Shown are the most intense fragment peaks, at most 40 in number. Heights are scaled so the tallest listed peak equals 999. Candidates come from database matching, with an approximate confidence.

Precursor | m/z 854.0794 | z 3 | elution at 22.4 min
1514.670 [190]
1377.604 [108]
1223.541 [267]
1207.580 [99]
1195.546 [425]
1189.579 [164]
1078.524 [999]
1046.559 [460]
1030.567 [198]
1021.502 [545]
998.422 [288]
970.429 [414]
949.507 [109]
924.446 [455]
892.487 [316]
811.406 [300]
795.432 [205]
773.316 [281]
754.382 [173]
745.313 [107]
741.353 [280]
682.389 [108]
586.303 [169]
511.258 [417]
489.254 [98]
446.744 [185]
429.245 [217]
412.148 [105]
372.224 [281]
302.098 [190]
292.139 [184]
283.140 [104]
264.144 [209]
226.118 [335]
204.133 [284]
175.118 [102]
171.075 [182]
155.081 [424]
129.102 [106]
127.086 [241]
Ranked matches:
#1 GDRGENGSPGAPGAPGHPGPP(ox)GPVGPAGK - uncertain
Measured neutral mass: 2559.216 Da
Annotation: 1046.56 y12, 1195.55 a14, 970.43 a11, 226.12 internal PGA, 892.49 y10, 998.42 b11, 204.13 y2, 773.32 b8, 372.22 y4, 1223.54 b14, 429.25 y5, 795.43 y9, 1514.67 b17, 446.74 y10++, 292.14 internal PGH, 949.51 y11, 682.39 y8, 1377.60 b16, 129.10 y1-H2O, 283.14 internal GAPG, 1207.58 b28++

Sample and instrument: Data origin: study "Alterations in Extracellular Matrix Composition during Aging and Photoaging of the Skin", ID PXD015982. The sample originates from Homo sapiens. Sample details: material: skin, inner arm (sun-protected); extract: insoluble ECM fraction (CNBr digest). Protease used: trypsin. Source instrument: LTQ Orbitrap Velos.